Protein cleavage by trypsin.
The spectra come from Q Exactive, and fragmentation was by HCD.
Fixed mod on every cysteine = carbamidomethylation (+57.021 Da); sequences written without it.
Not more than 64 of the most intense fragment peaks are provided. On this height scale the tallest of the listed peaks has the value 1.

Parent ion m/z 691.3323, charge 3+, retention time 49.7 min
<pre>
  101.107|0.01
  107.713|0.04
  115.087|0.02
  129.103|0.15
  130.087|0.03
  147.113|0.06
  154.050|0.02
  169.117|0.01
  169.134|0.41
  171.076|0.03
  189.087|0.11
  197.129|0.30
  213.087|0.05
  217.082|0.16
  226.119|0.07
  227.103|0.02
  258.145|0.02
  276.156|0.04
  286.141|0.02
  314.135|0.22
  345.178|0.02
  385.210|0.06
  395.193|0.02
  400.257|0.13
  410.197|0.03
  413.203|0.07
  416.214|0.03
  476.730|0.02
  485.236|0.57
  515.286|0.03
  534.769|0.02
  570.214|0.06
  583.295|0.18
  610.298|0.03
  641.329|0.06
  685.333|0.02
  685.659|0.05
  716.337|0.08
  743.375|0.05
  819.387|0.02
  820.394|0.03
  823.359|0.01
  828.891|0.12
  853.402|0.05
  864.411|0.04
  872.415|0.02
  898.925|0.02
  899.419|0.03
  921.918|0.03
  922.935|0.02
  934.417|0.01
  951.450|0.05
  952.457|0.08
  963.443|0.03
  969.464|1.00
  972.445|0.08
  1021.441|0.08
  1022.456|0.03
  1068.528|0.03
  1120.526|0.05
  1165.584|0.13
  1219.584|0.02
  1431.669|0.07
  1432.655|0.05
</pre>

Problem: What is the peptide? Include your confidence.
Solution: KTDAPQPDVVSDEREEEK (99%)

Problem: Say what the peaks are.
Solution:
| m/z | ion |
|---|---|
| 101.107 | a1 |
| 129.103 | y1-18 |
| 130.087 | y1-17 |
| 147.113 | y1 |
| 258.145 | y2-18 |
| 276.156 | y2 |
| 345.178 | b3 |
| 410.197 | y6^2+ |
| 416.214 | b4 |
| 610.298 | y10^2+ |
| 641.329 | b6 |
| 685.333 | precursor-18^3+ |
| 685.659 | precursor-17^3+ |
| 716.337 | y12^2+ |
| 819.387 | y6 |
| 828.891 | y14^2+ |
| 853.402 | b8 |
| 864.411 | y15^2+ |
| 898.925 | b16^2+ |
| 899.419 | b16^2+ 13C |
| 921.918 | y16^2+ |
| 934.417 | y7 |
| 963.443 | b17^2+ |
| 972.445 | y17^2+ |
| 1021.441 | y8 |
| 1120.526 | y9 |
| 1219.584 | y10 |
| 1431.669 | y12 |
Likely interfering peptide: SEPVPENNDGPVK (2+, m/z 691.33): b2 217.082, b3 314.135, y4 400.257, b4 413.203, y5 515.286, y7 743.375, y8 872.415, y9 969.464, y11 1165.584